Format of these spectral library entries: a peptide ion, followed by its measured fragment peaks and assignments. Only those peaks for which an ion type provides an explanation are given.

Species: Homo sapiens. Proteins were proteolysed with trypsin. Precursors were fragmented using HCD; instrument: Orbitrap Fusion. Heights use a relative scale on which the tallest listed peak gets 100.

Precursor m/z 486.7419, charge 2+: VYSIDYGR
136.07:100(immonium Y)  175.12:16(y1)  235.14:58(a2)  263.14:14(b2)  395.20:40(y3)
510.23:21(y4)  578.27:34(b5)  623.31:12(y5)  710.35:84(y6)  873.42:19(y7)
Probability correct: 0.99

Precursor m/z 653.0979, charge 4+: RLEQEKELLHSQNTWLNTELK
110.07:31(immonium H)  129.10:78(y1-H2O)  130.09:23(y1-NH3)  147.11:54(y1)  159.09:81(immonium W)
260.20:67(y2)  371.23:23(y3-H2O)  527.29:32(b4)  535.95:59(b13+++)  569.63:28(b14+++)
604.33:62(y5)  638.85:45(b10++)  648.60:29(precursor-H2O++++)  648.84:75(precursor-NH3++++)  649.09:74(precursor-NH3++++ isotope)
656.33:36(b5)  717.41:100(y6)  844.94:33(b14-H2O++)  845.45:48(b14-H2O++ isotope)  853.94:38(b14++)
854.45:55(b14++ isotope)  903.49:64(y7)  946.99:30(b15++)  947.49:47(b15++ isotope)  1004.55:23(y8)
Probability correct: 0.99

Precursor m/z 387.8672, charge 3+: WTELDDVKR
159.09:100(immonium W)  175.12:56(y1)  201.64:61(y3++)  203.10:42(int. TE-CO)  213.09:7(int. TE-H2O)
231.10:27(int. TE)  259.16:17(y4++)  286.19:8(y2-NH3)  303.21:55(y2)  308.16:6(y5-NH3++)
316.67:11(y5++)  373.21:14(y6++)  402.28:35(y3)  428.73:19(y7-H2O++)  488.26:6(y8++)
517.31:35(y4)  632.34:67(y5)  745.42:53(y6)  874.47:7(y7)
Probability correct: 0.99